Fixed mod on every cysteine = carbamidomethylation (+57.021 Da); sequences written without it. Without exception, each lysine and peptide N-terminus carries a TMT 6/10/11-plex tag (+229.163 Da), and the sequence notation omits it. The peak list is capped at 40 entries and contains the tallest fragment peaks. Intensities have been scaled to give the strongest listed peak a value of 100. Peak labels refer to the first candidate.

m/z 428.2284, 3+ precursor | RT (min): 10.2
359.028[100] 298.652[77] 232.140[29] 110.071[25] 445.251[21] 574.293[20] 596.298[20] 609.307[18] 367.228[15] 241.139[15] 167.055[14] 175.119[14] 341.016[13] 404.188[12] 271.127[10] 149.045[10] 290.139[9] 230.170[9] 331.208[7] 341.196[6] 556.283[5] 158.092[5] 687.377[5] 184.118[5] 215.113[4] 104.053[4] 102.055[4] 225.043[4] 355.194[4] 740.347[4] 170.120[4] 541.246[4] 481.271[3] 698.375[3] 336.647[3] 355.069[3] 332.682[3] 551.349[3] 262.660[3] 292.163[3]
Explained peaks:
298.652 → b3++
232.140 → y2
110.071 → imm H
445.251 → y4
574.293 → y5
596.298 → b3
367.228 → b1
241.139 → b2++
175.119 → y1
290.139 → b3-NH3++
230.170 → intact tag
331.208 → y3
556.283 → y5-H2O
158.092 → y1-NH3
687.377 → y6
184.118 → b1++
215.113 → y2-NH3
102.055 → imm E
355.194 → b4++
481.271 → b2
Likeliest peptide: HNDLENVGR
Confidence: secure, 99%
PTMs: only the fixed ones; Molecular formula: C50[13C]4H88N17[15N]O18; Monoisotopic mass: 1281.6629 Da; Precursor error: +0.4 ppm; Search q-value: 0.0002; From protein: Alanine--tRNA ligase (alaS, A0ABX6NMT4); Residues: 76-84; Species: Oceanidesulfovibrio marinus; Neutral mass: 1281.663 Da
Likely interfering peptide: YTDMHGDGR (3+, m/z 427.53): y4 404.188, y5 541.246, b3 609.307, b4 740.347

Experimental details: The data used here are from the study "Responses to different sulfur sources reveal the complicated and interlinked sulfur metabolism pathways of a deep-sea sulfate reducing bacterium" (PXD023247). The sample was obtained from Oceanidesulfovibrio marinus. Sample conditions: run type: fraction series; strain: CS1; material: cells. Protease: trypsin. MS instrument: Q Exactive Plus | fragmentation: HCD.